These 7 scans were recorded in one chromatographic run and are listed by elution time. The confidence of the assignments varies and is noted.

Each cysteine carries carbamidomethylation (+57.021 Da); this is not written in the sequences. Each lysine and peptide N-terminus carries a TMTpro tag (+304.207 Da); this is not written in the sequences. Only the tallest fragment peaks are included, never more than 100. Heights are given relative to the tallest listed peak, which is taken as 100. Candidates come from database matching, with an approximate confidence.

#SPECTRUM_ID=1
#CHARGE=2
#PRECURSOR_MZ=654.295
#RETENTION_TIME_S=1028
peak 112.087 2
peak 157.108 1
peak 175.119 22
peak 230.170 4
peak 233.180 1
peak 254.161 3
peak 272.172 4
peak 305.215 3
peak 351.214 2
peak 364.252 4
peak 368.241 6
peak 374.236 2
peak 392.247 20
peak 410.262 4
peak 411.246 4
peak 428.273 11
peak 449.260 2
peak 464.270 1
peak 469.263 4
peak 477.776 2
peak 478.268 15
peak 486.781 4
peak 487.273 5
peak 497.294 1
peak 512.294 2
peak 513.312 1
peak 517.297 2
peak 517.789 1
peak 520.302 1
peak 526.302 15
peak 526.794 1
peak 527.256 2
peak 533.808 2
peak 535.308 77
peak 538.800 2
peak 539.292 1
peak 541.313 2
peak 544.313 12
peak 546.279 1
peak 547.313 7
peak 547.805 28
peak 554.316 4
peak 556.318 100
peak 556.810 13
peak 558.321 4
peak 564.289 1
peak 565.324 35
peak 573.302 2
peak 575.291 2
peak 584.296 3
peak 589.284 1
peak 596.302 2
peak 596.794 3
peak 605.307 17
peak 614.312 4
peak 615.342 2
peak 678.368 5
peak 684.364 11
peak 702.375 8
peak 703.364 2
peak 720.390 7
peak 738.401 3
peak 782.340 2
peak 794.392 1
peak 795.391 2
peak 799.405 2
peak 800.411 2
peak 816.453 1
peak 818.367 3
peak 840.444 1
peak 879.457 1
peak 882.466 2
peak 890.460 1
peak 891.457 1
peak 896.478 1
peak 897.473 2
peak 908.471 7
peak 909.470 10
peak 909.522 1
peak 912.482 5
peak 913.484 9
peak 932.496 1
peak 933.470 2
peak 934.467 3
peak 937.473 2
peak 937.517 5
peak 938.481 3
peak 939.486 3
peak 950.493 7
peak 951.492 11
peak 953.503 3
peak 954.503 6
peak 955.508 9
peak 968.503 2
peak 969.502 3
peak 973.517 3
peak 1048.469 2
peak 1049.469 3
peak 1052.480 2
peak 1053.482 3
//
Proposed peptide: unassigned
Observed mass: 1306.575 Da

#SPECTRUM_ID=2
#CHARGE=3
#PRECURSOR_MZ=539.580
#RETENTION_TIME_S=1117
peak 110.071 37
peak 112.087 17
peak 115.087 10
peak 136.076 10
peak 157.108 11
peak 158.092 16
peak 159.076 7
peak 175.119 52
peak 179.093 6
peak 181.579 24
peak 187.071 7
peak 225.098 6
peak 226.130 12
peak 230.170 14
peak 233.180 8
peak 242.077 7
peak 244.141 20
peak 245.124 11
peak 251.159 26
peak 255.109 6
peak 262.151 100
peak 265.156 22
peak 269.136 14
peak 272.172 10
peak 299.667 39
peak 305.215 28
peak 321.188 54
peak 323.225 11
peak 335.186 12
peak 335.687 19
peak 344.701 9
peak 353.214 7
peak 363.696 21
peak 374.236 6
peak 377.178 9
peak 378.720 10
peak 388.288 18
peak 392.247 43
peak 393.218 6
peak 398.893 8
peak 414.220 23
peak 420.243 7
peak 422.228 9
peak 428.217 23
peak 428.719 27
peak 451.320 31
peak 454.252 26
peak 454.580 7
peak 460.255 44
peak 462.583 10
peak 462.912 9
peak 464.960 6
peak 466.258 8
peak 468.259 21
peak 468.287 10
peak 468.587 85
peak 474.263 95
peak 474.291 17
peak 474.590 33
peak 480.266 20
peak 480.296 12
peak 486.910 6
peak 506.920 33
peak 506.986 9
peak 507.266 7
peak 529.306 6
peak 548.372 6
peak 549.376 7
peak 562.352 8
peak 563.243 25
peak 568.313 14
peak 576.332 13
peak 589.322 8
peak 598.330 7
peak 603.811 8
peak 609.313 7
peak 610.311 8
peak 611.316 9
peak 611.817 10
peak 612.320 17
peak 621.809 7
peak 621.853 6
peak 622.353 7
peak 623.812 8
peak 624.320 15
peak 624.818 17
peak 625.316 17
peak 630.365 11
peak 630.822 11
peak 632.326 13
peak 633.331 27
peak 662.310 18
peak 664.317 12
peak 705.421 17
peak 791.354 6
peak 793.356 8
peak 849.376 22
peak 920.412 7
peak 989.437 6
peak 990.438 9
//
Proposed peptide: SPSY(ph)GRS(ph)RSR
Reliability: long shot
Alternative assignments: SPSYGRS(ph)RS(ph)R [long shot]
Same sequence; the site is what is uncertain.
Observed mass: 1615.718 Da
Peak annotations (top candidate):
- y1, 175.12
- y2, 262.15
- b1, 392.25
- b3, 576.33
- y1-H2O, 157.11
- y1-NH3, 158.09
- y2-H2O, 244.14
- y2-NH3, 245.12
- p-H3PO4+++, 506.92
- immonium R-NH3, 112.09
- immonium Y, 136.08
- whole tag, 305.22

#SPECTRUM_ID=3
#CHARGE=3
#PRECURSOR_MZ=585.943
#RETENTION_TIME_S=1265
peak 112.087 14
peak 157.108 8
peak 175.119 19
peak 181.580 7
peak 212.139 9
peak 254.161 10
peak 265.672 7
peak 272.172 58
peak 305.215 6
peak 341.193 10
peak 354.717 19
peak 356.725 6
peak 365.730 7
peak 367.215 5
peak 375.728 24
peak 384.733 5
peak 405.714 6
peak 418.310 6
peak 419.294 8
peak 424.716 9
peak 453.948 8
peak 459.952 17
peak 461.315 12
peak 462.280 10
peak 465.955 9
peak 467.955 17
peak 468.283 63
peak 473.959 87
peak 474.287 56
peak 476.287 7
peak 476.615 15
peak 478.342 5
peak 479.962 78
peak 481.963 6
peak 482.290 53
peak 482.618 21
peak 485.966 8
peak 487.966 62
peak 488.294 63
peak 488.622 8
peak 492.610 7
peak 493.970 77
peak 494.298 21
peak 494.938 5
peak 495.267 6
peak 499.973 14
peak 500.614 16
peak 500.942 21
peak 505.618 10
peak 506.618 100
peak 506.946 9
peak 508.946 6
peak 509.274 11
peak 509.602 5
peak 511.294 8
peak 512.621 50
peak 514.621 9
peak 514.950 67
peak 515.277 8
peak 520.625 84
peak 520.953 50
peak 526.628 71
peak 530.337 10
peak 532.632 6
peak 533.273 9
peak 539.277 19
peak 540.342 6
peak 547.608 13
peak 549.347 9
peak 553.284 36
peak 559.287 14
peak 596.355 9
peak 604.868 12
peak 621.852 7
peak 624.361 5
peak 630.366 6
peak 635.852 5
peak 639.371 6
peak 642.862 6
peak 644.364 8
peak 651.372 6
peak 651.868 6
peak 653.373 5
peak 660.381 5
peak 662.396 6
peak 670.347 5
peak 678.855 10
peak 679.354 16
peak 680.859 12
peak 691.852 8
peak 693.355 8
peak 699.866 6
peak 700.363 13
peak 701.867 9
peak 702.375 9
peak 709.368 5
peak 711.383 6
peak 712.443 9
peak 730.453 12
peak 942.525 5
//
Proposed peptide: unidentified
Observed mass: 1754.807 Da

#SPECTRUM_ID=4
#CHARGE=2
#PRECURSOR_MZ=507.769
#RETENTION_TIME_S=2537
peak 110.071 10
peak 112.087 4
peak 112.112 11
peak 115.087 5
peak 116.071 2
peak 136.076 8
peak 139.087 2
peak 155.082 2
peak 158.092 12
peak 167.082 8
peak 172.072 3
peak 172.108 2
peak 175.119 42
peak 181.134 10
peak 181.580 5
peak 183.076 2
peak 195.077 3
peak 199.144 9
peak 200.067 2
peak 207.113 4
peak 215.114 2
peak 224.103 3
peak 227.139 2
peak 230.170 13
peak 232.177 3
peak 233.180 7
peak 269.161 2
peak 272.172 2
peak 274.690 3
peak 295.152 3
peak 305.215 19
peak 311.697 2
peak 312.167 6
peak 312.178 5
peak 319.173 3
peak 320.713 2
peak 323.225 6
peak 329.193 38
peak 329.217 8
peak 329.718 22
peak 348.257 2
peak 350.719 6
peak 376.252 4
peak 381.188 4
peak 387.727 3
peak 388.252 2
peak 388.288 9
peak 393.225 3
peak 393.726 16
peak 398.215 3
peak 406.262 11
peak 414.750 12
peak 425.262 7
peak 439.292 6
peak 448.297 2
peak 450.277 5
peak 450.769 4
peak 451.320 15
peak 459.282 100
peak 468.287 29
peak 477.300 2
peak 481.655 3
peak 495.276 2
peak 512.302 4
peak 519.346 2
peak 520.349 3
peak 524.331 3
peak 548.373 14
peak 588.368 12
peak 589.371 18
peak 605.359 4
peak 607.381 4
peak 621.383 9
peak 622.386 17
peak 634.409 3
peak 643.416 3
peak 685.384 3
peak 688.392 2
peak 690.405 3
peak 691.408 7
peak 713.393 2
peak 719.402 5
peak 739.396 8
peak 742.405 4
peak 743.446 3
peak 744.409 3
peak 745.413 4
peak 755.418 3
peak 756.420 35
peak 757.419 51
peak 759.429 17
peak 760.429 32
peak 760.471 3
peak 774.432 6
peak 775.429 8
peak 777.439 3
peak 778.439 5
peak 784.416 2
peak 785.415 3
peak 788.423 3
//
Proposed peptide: unidentified
Observed mass: 1013.523 Da

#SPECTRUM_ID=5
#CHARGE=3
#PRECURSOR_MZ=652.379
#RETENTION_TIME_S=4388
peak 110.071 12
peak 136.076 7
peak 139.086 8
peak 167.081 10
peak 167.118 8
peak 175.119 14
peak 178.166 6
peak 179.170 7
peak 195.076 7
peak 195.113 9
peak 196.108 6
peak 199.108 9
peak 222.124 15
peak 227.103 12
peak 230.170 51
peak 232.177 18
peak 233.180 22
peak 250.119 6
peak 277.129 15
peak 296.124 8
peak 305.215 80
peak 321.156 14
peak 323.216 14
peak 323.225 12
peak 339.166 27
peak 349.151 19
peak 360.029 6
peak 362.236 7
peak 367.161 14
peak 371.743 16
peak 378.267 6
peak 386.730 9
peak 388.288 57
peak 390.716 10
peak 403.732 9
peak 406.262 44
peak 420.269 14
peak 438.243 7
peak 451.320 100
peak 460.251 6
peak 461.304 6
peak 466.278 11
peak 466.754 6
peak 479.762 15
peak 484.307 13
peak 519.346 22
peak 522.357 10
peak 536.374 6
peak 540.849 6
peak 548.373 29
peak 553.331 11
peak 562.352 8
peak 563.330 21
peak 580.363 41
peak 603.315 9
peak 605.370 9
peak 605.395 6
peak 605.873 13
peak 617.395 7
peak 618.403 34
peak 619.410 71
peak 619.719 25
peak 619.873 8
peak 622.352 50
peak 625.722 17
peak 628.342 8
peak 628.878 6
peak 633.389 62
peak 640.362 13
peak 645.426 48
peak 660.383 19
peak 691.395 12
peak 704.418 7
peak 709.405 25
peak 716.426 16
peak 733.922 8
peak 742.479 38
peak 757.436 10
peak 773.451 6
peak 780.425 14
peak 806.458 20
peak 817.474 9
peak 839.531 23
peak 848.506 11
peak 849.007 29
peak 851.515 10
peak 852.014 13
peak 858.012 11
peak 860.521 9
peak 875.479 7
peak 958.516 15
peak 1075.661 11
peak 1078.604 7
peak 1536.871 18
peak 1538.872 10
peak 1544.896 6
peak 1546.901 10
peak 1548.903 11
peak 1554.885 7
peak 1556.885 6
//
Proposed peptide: TFS(ph)PSKPAK
Reliability: likely
Observed mass: 1954.115 Da
Peak annotations:
- y1, 451.32
- y2, 522.36
- y3, 619.41
- y6++, 618.40
- b1, 406.26
- b2, 553.33
- b3-H3PO4, 622.35
- b6-H3PO4++, 619.87
- a1, 378.27
- p-H3PO4+++, 619.72
- internal PSK, 617.40
- whole tag, 305.22

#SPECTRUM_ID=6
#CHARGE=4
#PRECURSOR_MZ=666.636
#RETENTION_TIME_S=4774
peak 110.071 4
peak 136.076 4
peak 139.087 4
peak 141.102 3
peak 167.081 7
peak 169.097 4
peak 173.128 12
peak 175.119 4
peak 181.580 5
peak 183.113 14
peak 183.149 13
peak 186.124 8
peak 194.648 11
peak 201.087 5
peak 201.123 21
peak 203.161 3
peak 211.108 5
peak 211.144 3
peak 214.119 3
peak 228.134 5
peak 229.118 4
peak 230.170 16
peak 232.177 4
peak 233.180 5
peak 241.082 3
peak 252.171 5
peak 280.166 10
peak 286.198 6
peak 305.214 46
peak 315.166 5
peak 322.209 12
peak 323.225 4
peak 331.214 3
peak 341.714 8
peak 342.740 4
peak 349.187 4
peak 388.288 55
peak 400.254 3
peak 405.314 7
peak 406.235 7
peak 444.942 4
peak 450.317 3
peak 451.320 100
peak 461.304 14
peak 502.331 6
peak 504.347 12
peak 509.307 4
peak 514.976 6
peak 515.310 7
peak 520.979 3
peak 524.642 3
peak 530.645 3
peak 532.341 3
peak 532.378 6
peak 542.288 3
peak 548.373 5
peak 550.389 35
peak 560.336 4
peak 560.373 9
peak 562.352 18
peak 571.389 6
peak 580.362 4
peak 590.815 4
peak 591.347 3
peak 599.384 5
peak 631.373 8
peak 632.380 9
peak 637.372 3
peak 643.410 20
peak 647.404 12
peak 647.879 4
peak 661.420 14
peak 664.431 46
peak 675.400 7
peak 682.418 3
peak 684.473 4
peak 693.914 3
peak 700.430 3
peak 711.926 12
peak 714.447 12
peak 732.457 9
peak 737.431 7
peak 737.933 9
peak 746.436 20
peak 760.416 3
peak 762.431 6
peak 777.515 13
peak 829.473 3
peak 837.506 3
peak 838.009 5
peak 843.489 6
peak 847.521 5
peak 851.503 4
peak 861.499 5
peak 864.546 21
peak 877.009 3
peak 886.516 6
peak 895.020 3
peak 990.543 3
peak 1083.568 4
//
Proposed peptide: TGVAVEKM(ox)DLSASLGEK
Reliability: likely
Alternative assignments: TGVVAEKM(ox)DLSASLGEK [long shot]
Two adjacent residues could be the other way round.
Observed mass: 2662.515 Da
Peak annotations (top candidate):
- y1, 451.32
- y2, 580.36
- y5, 837.51
- b3, 562.35
- b5, 732.46
- b6, 861.50
- b7++, 647.40
- b5-H2O, 714.45
- b6-H2O, 843.49
- whole tag, 305.21

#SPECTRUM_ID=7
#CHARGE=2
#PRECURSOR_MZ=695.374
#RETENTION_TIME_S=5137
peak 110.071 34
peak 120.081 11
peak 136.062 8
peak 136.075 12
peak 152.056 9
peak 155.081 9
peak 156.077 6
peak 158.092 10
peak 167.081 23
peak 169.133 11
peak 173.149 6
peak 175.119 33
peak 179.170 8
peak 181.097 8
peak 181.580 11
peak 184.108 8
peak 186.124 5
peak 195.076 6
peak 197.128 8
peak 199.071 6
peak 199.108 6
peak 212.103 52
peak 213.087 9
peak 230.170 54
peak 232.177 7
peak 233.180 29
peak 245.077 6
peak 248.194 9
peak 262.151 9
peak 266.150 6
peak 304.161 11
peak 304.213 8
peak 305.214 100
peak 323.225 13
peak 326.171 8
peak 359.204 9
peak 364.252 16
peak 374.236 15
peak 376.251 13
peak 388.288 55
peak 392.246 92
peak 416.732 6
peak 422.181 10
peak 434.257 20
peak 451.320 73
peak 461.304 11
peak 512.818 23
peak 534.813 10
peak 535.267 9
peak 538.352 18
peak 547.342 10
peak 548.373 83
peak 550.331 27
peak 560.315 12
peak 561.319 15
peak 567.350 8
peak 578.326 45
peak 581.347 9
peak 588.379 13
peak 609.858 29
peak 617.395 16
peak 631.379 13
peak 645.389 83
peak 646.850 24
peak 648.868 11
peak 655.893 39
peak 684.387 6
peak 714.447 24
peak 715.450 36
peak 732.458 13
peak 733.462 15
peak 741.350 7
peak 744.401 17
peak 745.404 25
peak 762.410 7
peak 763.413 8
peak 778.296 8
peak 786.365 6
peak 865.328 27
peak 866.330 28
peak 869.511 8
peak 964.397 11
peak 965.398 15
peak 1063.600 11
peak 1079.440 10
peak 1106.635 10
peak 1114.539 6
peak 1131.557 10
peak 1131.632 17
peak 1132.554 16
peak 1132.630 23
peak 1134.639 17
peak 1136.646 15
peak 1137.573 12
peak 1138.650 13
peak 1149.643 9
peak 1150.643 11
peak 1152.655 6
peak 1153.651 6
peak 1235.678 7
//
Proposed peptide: not identified
Observed mass: 1388.733 Da

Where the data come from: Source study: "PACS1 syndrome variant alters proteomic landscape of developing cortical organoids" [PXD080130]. Species: Homo sapiens. Organoids were sonicated and digested with trypsin on S-Traps, then labelled in five TMTpro 16-plexes with a pooled reference channel. Peptides were split for high-pH reverse-phase fractionation (8 fractions) and Fe-NTA phosphopeptide enrichment (5 fractions), then analysed on an Orbitrap Fusion Lumos. Sample conditions: material: cortical organoids. Protein digestion was performed with trypsin. Data were collected with HCD fragmentation on Orbitrap Fusion Lumos.